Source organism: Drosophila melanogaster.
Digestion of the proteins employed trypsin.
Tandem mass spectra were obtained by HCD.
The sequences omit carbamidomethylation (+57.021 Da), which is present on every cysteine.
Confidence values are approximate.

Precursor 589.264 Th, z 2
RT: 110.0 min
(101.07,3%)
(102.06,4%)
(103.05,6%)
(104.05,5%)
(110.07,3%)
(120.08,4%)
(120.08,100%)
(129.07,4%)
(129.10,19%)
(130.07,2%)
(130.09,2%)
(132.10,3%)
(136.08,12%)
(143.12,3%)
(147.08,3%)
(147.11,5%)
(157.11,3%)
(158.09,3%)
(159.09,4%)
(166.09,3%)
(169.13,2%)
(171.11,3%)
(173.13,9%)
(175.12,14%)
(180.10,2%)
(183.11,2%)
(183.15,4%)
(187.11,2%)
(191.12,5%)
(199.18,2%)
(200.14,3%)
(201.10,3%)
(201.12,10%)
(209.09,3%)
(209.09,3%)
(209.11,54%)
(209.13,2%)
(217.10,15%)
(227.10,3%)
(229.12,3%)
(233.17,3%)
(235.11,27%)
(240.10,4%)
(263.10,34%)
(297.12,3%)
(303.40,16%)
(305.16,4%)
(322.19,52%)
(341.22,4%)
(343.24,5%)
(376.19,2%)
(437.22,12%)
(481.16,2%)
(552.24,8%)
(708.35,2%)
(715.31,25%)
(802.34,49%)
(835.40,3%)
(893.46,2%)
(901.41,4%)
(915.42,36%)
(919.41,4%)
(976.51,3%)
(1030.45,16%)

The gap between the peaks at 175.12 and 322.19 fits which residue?
It works out to 147.07, which fits phenylalanine (F) (residue mass 147.07).

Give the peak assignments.
- 120.08: immonium F
- 136.08: immonium Y
- 157.11: y1-H2O
- 158.09: y1-NH3
- 173.13: int LS-CO
- 175.12: y1
- 183.11: int LS-H2O
- 201.12: int LS
- 229.12: int DL
- 235.11: a2
- 263.10: b2
- 305.16: y2-NH3
- 322.19: y2
- 376.19: b3
- 437.22: y3
- 481.16: int SYDD
- 552.24: y4
- 715.31: y5
- 802.34: y6
- 915.42: y7
- 1030.45: y8

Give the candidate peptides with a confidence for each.
- FDLSYDDFR (prob. 99%)